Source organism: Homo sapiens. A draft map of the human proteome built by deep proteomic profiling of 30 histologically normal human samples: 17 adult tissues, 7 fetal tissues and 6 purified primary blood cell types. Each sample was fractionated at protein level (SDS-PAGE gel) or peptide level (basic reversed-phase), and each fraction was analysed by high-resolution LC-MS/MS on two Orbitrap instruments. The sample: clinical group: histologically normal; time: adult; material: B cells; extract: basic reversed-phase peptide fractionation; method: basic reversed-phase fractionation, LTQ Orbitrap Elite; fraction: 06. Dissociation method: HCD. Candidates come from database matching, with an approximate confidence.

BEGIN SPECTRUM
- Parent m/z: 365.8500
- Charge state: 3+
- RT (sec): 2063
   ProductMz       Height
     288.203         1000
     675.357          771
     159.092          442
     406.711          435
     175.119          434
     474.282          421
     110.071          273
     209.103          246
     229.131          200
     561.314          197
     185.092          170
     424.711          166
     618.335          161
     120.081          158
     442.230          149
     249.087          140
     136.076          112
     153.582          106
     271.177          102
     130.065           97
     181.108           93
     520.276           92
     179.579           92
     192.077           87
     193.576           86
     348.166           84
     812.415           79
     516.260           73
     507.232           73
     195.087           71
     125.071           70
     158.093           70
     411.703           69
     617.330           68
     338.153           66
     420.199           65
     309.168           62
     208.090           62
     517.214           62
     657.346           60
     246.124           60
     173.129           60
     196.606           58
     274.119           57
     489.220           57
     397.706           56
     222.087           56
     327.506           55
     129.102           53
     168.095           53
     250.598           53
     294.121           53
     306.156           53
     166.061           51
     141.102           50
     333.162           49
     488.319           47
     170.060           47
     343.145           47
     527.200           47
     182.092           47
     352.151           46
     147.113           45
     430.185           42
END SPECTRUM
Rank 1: DPAHGGSWLR
How sure: confident, 99%
Chemical formula: C48H70N16O14
Calculated monoisotopic mass: 1094.5257 Da
Precursor error: +2.2 ppm
Bond coverage: 9 of 9
Protein: Sarcoplasmic/endoplasmic reticulum calcium ATPase 3 (ATP2A3, Q93084)
Precursor neutral mass: 1094.528 Da
Order not fixed by the main ion series: none
Matched peaks:
H immonium 110.071
y1-17 158.093
W immonium 159.092
y1 175.119
internal AH-28 181.108
a2 185.092
internal HG 195.087
internal AH 209.103
y3-17(2+) 229.131
internal SW-28 246.124
y2-17 271.177
internal SW 274.119
y2 288.203
internal PAH 306.156
y9(3+) 327.506
y7-18(2+) 397.706
y7(2+) 406.711
internal PAHGG 420.199
y8(2+) 442.230
y3 474.282
internal PAHGGS 507.232
b6-18 517.214
y4 561.314
y5 618.335
y6-18 657.346
y6 675.357
y7 812.415